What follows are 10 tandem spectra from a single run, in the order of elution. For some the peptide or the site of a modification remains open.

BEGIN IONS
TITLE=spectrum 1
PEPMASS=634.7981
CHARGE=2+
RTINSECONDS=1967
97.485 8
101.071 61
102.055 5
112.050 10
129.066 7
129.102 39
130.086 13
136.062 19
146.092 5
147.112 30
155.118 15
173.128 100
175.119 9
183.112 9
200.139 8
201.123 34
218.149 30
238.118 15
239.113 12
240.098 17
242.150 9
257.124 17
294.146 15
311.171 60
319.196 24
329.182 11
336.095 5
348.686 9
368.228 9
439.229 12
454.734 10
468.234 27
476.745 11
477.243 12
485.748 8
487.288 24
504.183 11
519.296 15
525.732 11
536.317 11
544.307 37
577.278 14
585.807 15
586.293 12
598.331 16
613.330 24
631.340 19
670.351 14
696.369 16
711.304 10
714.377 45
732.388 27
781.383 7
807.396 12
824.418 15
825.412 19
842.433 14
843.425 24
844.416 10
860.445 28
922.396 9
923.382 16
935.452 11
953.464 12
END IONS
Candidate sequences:
1) SLQQTS(+79.97)GPATAK - more likely than not
2) S(+79.97)LQQTSGPATAK - less likely
The site of the modification is ambiguous.
Precursor neutral mass: 1267.582 Da
Labelled peaks, assuming the first:
ion	m/z
imm(Q)	101.071
y1-H2O+	129.102
y1-NH3+	130.086
y1+	147.112
a2+	173.128
b2-H2O+	183.112
y2-H2O+	200.139
b2+	201.123
y2+	218.149
internal LQ	242.150
internal QQ	257.124
b3-H2O+	311.171
y3+	319.196
b3+	329.182
b4-H2O+	439.229
y10-H3PO4++	485.748
y5+	487.288
y10-H2O++	525.732
y6+	544.307
p-H3PO4++	585.807
y7-H3PO4+	613.330
y7+	711.304
y8-H3PO4+	714.377
b8-H3PO4+	781.383
y9-H3PO4+	842.433
y9-H2O+	922.396
y9-NH3+	923.382
b10-H3PO4+	953.464

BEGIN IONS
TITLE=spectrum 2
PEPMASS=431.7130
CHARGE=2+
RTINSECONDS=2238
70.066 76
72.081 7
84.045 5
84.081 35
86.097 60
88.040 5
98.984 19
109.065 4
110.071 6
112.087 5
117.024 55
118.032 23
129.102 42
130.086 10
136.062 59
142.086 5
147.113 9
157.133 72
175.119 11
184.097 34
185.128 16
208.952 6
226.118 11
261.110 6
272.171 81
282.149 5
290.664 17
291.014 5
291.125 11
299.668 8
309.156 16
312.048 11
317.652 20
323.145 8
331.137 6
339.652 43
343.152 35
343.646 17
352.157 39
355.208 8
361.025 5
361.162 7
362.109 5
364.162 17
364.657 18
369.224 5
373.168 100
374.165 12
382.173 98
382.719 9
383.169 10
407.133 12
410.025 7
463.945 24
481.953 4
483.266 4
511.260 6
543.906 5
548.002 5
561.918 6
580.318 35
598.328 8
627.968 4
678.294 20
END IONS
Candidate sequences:
1) ALPQT(+79.97)PR - almost certain
Precursor neutral mass: 861.411 Da
Labelled peaks:
ion	m/z
imm(P)	70.066
imm(Q-NH3)	84.045
imm(L/I)	86.097
imm(R-NH3)	112.087
a2+	157.133
y1+	175.119
b2+	185.128
y2+	272.171
y5-H3PO4++	290.664
y4++	291.125
y5-NH3++	331.137
y5++	339.652
y3-H3PO4+	355.208
internal PQT(+79.97)	407.133
y4-H3PO4+	483.266
y5-H3PO4+	580.318
y5+	678.294

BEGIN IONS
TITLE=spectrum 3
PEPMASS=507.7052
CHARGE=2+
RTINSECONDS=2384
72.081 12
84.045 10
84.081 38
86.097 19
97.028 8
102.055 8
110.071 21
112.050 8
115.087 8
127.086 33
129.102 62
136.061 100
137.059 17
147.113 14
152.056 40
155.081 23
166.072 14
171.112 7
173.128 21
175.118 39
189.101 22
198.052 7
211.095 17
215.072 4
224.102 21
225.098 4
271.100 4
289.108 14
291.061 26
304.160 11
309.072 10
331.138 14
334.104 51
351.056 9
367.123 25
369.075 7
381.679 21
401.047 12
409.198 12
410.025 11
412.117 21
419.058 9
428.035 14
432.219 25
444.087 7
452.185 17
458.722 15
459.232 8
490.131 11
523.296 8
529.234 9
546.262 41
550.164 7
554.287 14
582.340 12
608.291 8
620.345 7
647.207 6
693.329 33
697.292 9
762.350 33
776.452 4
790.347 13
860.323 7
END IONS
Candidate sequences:
1) GPS(+79.97)FNQER - almost certain
Precursor neutral mass: 1013.396 Da
Labelled peaks:
ion	m/z
imm(E-H2O)	84.045
imm(E)	102.055
a2+	127.086
b2+	155.081
y1+	175.118
b3-H3PO4+	224.102
y2+	304.160
y6-H3PO4++	381.679
y3+	432.219
y4-NH3+	529.234
y4+	546.262
y5+	693.329
y6-H3PO4+	762.350
y6+	860.323

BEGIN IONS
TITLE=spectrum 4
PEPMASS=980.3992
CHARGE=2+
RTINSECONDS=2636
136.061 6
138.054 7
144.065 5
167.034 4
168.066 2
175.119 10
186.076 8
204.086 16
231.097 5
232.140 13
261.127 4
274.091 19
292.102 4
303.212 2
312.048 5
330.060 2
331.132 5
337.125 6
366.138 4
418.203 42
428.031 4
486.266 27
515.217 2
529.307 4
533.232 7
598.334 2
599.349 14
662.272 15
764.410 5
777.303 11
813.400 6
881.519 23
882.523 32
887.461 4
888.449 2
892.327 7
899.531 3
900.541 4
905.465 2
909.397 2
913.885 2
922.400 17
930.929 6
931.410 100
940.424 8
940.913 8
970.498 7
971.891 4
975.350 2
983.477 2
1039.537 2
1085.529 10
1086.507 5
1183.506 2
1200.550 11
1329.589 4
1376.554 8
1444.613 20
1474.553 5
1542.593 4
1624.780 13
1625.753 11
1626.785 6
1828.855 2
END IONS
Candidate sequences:
1) RITDSSVQT(+79.97)DDEDGEGR - highly likely
Precursor neutral mass: 1958.784 Da
Labelled peaks:
ion	m/z
y1+	175.119
y2+	232.140
y4+	418.203
b4+	486.266
y5-H2O+	515.217
y5+	533.232
y6+	662.272
y7+	777.303
b8+	887.461
y8+	892.327
p-H3PO4++	931.410
b9-H3PO4+	970.498
p-NH3++	971.891
y9-H3PO4+	975.350
b10-H3PO4+	1085.529
b10+	1183.506
b11-H3PO4+	1200.550
b12-H3PO4+	1329.589
y13-H3PO4+	1376.554
b13-H3PO4+	1444.613
y13+	1474.553
b13+	1542.593

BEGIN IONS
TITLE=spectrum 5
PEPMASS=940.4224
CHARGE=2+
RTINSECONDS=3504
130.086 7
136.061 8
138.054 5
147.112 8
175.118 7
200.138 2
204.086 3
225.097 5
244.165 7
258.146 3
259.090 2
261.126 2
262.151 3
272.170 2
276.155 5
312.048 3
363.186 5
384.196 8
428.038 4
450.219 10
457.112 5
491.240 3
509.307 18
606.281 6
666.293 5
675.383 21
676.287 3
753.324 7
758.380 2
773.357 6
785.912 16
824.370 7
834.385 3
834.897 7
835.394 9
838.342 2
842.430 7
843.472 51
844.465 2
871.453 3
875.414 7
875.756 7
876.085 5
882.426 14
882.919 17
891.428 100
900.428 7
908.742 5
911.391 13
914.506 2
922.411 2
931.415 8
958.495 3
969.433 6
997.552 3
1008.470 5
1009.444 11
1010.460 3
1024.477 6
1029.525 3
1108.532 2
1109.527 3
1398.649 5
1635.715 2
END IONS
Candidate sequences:
1) RTGS(+79.97)SSSILSASSESSEK - more likely than not
2) RT(+79.97)GSSSSILSASSESSEK - less likely
3) RTGSSS(+79.97)SILSASSESSEK - less likely
4) RTGSS(+79.97)SSILSASSESSEK - less likely
The site of the modification is ambiguous.
Precursor neutral mass: 1878.830 Da
Labelled peaks, assuming the first:
ion	m/z
y1-NH3+	130.086
y1+	147.112
y2-H2O+	258.146
y2+	276.155
y3+	363.186
b4-H3PO4+	384.196
y4+	450.219
y6+	666.293
y7+	753.324
b8-H3PO4+	758.380
b8-H2O+	838.342
b9-H3PO4+	871.453
p-H3PO4++	891.428
y9+	911.391
p-H2O++	931.415
b10-H3PO4+	958.495
b9+	969.433
y10+	1024.477
b11-H3PO4+	1029.525
y14+	1398.649

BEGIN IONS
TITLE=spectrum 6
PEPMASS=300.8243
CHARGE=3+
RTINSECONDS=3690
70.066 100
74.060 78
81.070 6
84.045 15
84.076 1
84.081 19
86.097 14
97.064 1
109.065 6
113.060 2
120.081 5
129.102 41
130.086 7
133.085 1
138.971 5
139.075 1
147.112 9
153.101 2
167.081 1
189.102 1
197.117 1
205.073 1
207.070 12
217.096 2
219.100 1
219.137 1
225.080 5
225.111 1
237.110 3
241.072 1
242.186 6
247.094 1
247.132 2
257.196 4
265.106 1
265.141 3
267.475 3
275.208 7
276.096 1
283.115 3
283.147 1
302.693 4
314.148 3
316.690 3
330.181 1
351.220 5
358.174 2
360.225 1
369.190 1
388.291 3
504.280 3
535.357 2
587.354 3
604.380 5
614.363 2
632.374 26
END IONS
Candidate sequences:
1) TPS(+79.97)FLKK - highly likely
2) T(+79.97)PSFLKK - less likely
The site of the modification is ambiguous.
Precursor neutral mass: 899.451 Da
Labelled peaks, assuming the first:
ion	m/z
imm(P)	70.066
y1++	74.060
imm(K-NH3)	84.081
imm(L/I)	86.097
imm(F)	120.081
y1-H2O+	129.102
y1-NH3+	130.086
y1+	147.112
internal LK	242.186
y2-H2O+	257.196
y2+	275.208
y5-H3PO4++	302.693
y6-H3PO4++	351.220
y3+	388.291
y4+	535.357
y5-H3PO4+	604.380

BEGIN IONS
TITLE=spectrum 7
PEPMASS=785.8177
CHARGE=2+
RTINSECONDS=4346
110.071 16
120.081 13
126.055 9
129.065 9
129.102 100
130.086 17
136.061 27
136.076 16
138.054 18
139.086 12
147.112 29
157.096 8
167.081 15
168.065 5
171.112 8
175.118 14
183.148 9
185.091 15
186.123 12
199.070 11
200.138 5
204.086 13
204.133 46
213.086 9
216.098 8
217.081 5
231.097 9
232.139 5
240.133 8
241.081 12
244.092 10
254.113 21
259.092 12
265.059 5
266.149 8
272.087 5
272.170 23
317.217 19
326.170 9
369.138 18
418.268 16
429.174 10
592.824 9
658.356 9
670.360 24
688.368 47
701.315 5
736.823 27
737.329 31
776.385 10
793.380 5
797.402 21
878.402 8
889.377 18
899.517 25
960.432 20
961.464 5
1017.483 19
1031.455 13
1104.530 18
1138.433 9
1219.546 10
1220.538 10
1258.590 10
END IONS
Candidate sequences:
1) S(+79.97)PSDSGYSYETIGK - more likely than not
2) SPS(+79.97)DSGYSYETIGK - less likely
The site of the modification is ambiguous.
Precursor neutral mass: 1569.621 Da
Labelled peaks, assuming the first:
ion	m/z
y1-H2O+	129.102
y1-NH3+	130.086
imm(Y)	136.076
y1+	147.112
b2-H3PO4+	167.081
y2-H2O+	186.123
y2+	204.133
b3-H3PO4+	254.113
b2+	265.059
y3+	317.217
b4-H3PO4+	369.138
y4+	418.268
p-H3PO4++	736.823
p-H3PO4++ isotope	737.329
y7+	797.402
y9+	1017.483
y11+	1219.546

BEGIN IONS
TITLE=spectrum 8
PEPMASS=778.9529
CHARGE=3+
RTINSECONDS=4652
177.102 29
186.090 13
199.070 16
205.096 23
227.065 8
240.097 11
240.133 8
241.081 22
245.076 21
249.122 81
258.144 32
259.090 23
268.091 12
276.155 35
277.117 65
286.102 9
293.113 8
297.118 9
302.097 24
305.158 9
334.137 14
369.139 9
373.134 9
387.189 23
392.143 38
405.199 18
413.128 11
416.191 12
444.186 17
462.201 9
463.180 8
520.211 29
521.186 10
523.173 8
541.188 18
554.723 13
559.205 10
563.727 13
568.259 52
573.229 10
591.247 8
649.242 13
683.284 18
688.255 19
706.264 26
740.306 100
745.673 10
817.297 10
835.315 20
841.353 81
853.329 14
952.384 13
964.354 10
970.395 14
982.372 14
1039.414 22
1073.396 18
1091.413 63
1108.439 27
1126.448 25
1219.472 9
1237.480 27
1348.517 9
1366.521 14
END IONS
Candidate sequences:
1) FEDEGAGFEESS(+79.97)ETGDYEEK - highly likely
Precursor neutral mass: 2333.837 Da
Labelled peaks:
ion	m/z
internal GF-CO	177.102
internal GF	205.096
internal ED-H2O	227.065
internal EE-H2O	241.081
internal ED	245.076
a2+	249.122
y2-H2O+	258.144
internal EE	259.090
y2+	276.155
b2+	277.117
internal YE	293.113
internal DEG	302.097
internal GFE	334.137
internal DEGA	373.134
y3-H2O+	387.189
b3+	392.143
y3+	405.199
internal GFEE	463.180
y9-H3PO4++	520.211
b4+	521.186
y10-H3PO4++	563.727
y4+	568.259
b6+	649.242
y5+	683.284
b7-H2O+	688.255
b7+	706.264
y6+	740.306
b8-H2O+	835.315
y7+	841.353
b8+	853.329
y8-H2O+	952.384
y8+	970.395
b9+	982.372
y9-H3PO4+	1039.414
y10-H3PO4+	1126.448

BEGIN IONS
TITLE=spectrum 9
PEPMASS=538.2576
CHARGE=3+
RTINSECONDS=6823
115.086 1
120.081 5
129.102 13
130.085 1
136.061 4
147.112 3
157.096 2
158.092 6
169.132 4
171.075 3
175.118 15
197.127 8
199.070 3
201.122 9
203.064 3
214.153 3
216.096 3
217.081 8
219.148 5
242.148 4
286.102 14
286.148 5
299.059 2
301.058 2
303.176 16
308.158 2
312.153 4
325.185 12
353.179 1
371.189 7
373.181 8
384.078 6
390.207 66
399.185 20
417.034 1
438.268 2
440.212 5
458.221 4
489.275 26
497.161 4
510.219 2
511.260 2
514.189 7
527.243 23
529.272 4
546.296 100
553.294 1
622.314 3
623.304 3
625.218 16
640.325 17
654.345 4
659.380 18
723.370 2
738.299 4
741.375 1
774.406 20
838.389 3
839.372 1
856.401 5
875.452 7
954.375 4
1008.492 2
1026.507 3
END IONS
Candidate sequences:
1) SDT(+79.97)LQITDLGVSGAR - more likely than not
2) S(+79.97)DTLQITDLGVSGAR - less likely
The site of the modification is ambiguous.
Precursor neutral mass: 1611.751 Da
Labelled peaks, assuming the first:
ion	m/z
internal GV-CO	129.102
internal GV	157.096
y1-NH3+	158.092
y1+	175.118
internal TD-H2O	199.070
b2+	203.064
internal LQ-CO	214.153
internal SGA	216.096
internal TD	217.081
internal LQ	242.148
b3-H3PO4+	286.102
y3-NH3+	286.148
y3+	303.176
y4-NH3+	373.181
b3+	384.078
y4+	390.207
b4-H3PO4+	399.185
internal QITD	458.221
y5+	489.275
b4+	497.161
b5-H3PO4+	527.243
y6-NH3+	529.272
y6+	546.296
b5+	625.218
b6-H3PO4+	640.325
y7+	659.380
b6+	738.299
b7-H3PO4+	741.375
y8+	774.406
b8-H3PO4+	856.401
y9+	875.452
b8+	954.375
b10-H3PO4+	1026.507

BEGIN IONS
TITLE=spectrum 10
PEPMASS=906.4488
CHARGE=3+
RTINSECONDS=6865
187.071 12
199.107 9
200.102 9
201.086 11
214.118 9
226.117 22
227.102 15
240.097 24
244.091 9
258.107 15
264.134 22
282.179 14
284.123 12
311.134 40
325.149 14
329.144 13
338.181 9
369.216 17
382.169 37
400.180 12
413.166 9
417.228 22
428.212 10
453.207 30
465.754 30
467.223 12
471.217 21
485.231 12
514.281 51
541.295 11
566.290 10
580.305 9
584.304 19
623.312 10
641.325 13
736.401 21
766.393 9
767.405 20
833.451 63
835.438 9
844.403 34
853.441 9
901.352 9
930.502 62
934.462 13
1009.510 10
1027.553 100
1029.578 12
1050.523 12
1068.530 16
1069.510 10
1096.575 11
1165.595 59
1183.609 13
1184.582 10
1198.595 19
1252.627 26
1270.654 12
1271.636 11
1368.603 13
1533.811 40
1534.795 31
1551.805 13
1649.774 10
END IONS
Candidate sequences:
1) EQAAALGPASATPALSSS(+79.97)PPPPSTLYR - highly likely
2) EQAAALGPASATPALSS(+79.97)SPPPPSTLYR - less likely
The site of the modification is ambiguous.
Precursor neutral mass: 2716.325 Da
Labelled peaks, assuming the first:
ion	m/z
internal TP	199.107
internal QA	200.102
internal AAA	214.118
internal GPA	226.117
b2-H2O+	240.097
b2+	258.107
internal PAL	282.179
b3-H2O+	311.134
b3+	329.144
y2+	338.181
b4-H2O+	382.169
b4+	400.180
y7++	417.228
internal PASAT	428.212
b5-H2O+	453.207
y8++	465.754
b5+	471.217
y9++	514.281
b6-H2O+	566.290
b6+	584.304
b7-H2O+	623.312
b7+	641.325
y6+	736.401
y7+	833.451
y8+	930.502
y9+	1027.553
b12-H2O+	1050.523
b12+	1068.530
y10-H3PO4+	1096.575
b13+	1165.595
y11-H3PO4+	1183.609
y12-H3PO4+	1270.654
y12+	1368.603
y15-H3PO4+	1551.805
y15+	1649.774

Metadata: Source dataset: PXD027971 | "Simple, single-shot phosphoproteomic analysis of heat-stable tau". Species listed for the study: Macaca mulatta and Rattus norvegicus. Recorded for this sample: material: dorsolateral prefrontal cortex; time: 25.3 years of age; age group: aged; extract: heat-stable fraction, TiO2 phosphopeptide enrichment. Proteins were digested with trypsin. Measured on Q Exactive.